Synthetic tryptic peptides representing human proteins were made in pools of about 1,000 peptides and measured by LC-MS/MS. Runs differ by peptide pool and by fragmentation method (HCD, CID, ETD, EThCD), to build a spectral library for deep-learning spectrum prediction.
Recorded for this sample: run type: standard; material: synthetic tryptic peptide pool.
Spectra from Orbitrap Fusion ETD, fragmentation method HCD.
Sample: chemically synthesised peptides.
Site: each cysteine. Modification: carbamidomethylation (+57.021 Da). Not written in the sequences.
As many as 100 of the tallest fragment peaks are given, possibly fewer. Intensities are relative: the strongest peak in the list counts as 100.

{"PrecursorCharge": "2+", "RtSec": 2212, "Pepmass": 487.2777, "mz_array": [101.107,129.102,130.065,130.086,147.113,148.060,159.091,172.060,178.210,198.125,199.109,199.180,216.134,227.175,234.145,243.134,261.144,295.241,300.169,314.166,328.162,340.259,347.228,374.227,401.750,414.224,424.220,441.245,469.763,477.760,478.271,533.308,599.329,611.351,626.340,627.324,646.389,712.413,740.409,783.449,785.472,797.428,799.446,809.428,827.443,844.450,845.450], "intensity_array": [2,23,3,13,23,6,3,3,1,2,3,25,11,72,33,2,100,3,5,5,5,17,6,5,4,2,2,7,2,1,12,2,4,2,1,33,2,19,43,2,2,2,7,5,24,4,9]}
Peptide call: [+42.0106]-ERLWLSK (medium, 80%)
Neutral mass: 972.541 Da
Peak labels: b5 = 740.409, y2 = 234.145, b4 = 627.324, b6 = 827.443, y1 = 147.113, y1-18 = 129.102, a5 = 712.413, y1-17 = 130.086, precursor-18^2+ = 478.271, y2-18 = 216.134, b3 = 441.245, a6 = 799.446, y3 = 347.228, b2 = 328.162, b6-18 = 809.428, a2 = 300.169, b4^2+ = 314.166, y6^2+ = 401.750, a4 = 599.329, b1 = 172.060, W immonium = 159.091, b3-17 = 424.220, y5 = 646.389, y4 = 533.308, K immonium = 101.107, y6-17 = 785.472, b6^2+ = 414.224